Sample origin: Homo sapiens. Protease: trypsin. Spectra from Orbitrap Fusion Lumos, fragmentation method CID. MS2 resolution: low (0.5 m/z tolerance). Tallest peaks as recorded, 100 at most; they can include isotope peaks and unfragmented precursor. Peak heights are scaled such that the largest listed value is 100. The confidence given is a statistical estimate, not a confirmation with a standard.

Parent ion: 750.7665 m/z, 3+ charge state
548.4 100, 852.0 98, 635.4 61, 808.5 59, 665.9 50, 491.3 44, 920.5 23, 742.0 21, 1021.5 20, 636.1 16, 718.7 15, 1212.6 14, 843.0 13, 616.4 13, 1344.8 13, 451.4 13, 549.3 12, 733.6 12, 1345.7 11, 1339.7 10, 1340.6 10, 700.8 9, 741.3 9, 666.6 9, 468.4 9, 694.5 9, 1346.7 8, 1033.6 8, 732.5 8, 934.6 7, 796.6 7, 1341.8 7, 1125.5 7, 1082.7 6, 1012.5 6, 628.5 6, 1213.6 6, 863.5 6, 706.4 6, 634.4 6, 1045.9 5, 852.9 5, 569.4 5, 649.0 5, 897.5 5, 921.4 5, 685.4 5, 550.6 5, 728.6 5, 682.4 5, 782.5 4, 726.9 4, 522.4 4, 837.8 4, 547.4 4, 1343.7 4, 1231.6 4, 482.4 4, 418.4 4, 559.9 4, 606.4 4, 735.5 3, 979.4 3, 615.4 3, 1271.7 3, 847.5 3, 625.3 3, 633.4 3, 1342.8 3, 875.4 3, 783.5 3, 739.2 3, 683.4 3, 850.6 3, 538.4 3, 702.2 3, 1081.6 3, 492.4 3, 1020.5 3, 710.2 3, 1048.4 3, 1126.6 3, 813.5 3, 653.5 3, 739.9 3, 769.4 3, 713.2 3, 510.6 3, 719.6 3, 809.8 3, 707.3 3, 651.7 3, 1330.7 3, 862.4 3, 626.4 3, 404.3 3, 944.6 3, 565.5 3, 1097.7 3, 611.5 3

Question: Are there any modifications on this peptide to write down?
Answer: Yes, report a TMTpro tag on the N-terminus and a TMTpro tag on K17.

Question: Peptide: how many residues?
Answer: A total of 17 residues.

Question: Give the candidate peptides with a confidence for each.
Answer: (+304.21)-SVPGTTSSPLVGDISPK(+304.21) [0.99]

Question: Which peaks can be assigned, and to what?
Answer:
y1 451.4
y2 548.4
y3 635.4
y5 863.5
y6 920.5
y9++ 615.4
b2 491.3
b6 847.5
b8 1021.5
b10 1231.6
b10++ 616.4
b11 1330.7
b11++ 665.9
b12++ 694.5
b14++ 808.5
b15++ 852.0
b15-H2O++ 843.0
b2 iso1 492.4
y2 iso1 549.3
y6 iso1 921.4

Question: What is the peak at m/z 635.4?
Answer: The ion observed at m/z 635.4 is y3. It represents the last 3 residues (SPK), charge 1+.

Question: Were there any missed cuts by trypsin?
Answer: None were missed.